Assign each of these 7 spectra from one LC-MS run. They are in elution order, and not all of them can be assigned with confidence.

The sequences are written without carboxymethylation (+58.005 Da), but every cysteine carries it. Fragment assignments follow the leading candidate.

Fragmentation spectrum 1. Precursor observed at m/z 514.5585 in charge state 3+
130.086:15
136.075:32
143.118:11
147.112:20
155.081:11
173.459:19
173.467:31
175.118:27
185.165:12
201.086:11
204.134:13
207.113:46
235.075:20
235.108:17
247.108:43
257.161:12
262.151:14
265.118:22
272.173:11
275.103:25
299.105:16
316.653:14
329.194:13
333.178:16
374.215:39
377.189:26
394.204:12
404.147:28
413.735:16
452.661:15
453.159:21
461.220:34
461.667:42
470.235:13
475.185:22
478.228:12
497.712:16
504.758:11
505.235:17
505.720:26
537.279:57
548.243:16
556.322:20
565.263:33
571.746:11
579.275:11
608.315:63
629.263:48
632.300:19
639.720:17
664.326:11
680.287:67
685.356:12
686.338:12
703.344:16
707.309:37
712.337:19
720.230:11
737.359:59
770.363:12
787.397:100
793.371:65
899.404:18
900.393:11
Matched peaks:
  147.112 y1 +K
  204.134 y2 +G
  333.178 y3 +E
  470.235 y4 +H
  770.363 y6 +NW
  899.404 y7 +E
  571.746 y9++ +DQ
  629.263 y10++ +D
  707.309 y12++ +GV
  130.086 y1-NH3
  505.235 y8-H2O++
  505.720 y8-NH3++
Peptide matches: {"GAGVDDQENWHEGK": "99%"}
Monoisotopic mass: 1540.6542 Da | Mass error: -0.4 ppm | Share of listed intensity explained: 16% | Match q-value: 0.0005

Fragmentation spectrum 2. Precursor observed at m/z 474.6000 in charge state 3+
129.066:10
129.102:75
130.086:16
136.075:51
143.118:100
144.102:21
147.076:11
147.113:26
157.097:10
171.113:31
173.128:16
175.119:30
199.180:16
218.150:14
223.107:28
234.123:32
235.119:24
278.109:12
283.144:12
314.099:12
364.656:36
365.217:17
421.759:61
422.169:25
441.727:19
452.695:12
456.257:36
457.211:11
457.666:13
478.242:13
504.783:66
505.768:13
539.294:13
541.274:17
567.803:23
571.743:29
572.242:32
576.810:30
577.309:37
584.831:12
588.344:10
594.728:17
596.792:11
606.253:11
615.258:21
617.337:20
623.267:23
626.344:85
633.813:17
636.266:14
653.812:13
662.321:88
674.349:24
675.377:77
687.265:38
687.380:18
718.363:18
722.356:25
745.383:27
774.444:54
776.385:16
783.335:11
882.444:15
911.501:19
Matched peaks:
  175.119 y1 +R
  588.344 y6
  675.377 y7 +S
  774.444 y8 +V
  911.501 y9 +H
  456.257 y9++
  504.783 y10++ +P
  576.810 y12++ +GS
  626.344 y13++ +V
  171.113 b2 +AV
  539.294 b12++
  567.803 y12-H2O++
  617.337 y13-H2O++
  143.118 a2
  577.309 y12++ isotope
Peptide matches: {"AVVGSPHVSTAAAVR": "99%"}
Monoisotopic mass: 1420.7787 Da | Mass error: -0.3 ppm | Share of listed intensity explained: 36% | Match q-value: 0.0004

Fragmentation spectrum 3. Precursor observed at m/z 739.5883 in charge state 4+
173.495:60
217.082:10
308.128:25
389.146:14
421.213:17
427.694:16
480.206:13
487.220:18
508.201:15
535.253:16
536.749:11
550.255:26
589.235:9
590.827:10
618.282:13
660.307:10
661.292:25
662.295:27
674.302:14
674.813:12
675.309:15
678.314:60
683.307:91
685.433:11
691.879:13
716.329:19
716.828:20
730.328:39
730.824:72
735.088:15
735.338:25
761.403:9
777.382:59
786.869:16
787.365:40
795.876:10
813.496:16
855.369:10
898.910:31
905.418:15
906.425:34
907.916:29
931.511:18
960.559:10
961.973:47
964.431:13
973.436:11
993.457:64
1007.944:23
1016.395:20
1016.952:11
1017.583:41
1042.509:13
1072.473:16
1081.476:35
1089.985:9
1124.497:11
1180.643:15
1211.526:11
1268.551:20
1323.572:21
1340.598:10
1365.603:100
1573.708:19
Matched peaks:
  308.128 y2 +CK
  421.213 y3 +L
  550.255 y4 +E
  678.314 y5 +Q
  777.382 y6 +V
  906.425 y7 +E
  993.457 y8 +S
  1124.497 y9 +M
  1211.526 y10 +S
  1268.551 y11 +G
  1365.603 y12 +P
  683.307 y12++
  961.973 y17++
  735.338 b6
  1340.598 b11
  795.876 b13++ +HL
  1089.985 b19++
  660.307 y5-H2O
  661.292 y5-NH3
  674.302 y12-H2O++
  389.146 b3-NH3
  855.369 b7-NH3
  427.694 b7-H2O++
  508.201 b8-H2O++
  1323.572 b11-NH3
  730.328 b12-H2O++
  730.824 b12-NH3++
  1573.708 b13-NH3
  786.869 b13-H2O++
  787.365 b13-NH3++
  907.916 b16-NH3++
  973.436 b17-NH3++
  1016.952 b18-NH3++
  1081.476 b19-NH3++
  735.088 p-H2O++++
  217.082 int SE
Peptide matches: {"QNYLSEHCPPLHLPGSMSEVQELCK": "99%"}
Monoisotopic mass: 2954.3249 Da | Mass error: -0.3 ppm | Share of listed intensity explained: 67% | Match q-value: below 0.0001

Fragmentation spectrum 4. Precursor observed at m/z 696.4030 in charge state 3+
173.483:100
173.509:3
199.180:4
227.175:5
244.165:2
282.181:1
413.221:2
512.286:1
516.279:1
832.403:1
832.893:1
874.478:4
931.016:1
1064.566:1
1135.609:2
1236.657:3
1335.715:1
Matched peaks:
  244.165 y2 +PK
  1064.566 y9
  1135.609 y10 +A
  1236.657 y11 +T
  1335.715 y12 +V
  874.478 y16++
  931.016 y17++ +I
  227.175 b2 +IL
  199.180 a2
Peptide matches: {"ILIPALMVTAENDLVLHPK": "90%"}
Monoisotopic mass: 2086.1860 Da | Mass error: +0.5 ppm | Share of listed intensity explained: 17% | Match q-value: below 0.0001

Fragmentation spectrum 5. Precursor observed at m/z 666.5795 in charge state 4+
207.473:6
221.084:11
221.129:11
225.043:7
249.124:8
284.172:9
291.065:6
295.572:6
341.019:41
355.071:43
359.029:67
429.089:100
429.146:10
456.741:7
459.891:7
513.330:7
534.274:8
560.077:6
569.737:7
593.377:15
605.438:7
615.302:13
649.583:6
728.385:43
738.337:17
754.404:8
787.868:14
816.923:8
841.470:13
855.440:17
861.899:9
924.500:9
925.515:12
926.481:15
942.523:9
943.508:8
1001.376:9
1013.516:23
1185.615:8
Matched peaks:
  284.172 y2 +HK
  593.377 y5 +PLV
  754.404 y6 +C
  855.440 y7 +T
  926.481 y8 +A
  1013.516 y9 +S
  1185.615 y11 +TA
  738.337 y13++ +CE
  787.868 y14++ +V
  615.302 b5
  728.385 b6 +L
  841.470 b7 +I
  942.523 b8 +T
  534.274 y10-NH3++
  924.500 b8-H2O
Peptide matches: {"KIEDELITFVCETASATCPLVHK": "99%"}
Monoisotopic mass: 2662.2870 Da | Mass error: +0.7 ppm | Share of listed intensity explained: 35% | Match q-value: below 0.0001

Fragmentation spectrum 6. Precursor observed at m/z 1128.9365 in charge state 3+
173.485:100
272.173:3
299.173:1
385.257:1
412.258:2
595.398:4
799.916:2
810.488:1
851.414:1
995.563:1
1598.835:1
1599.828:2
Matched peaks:
  272.173 y2 +PR
  385.257 y3 +L
  595.398 y5 +PI
  810.488 y7 +NT
  995.563 y9 +NA
  1598.835 y14
  799.916 y14++
  299.173 b3 +VQA
  412.258 b4 +L
  1599.828 y14 isotope
Peptide matches: {"VQALIYPVLQALDFNTPSYQQNANTPILPR": "90%"}
Monoisotopic mass: 3383.7878 Da | Mass error: -0.0 ppm | Share of listed intensity explained: 16% | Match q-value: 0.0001

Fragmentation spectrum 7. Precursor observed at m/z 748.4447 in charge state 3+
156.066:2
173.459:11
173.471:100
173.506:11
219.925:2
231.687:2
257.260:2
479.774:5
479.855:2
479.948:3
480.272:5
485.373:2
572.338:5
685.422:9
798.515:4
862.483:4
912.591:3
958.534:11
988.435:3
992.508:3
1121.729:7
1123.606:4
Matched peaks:
  572.338 y5
  685.422 y6 +L
  798.515 y7 +L
  1121.729 y10 +PLL
Peptide matches: {"ENALM[Oxidation]ALHILPLLLLTLNPK": "60%", "other": "40%"}

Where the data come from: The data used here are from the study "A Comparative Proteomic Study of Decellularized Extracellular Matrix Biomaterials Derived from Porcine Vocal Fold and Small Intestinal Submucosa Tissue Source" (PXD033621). Sample organism: Sus scrofa. The study compares the proteomes of decellularized extracellular matrix (dECM) biomaterials from two porcine tissue sources. Native vocal fold tissue, vocal fold dECM, and a commercial small intestinal submucosa dECM were each analysed in six runs. Experimental condition: material: vocal fold; treatment: native (not decellularized). Enzyme: trypsin. Instrument used: Orbitrap Fusion.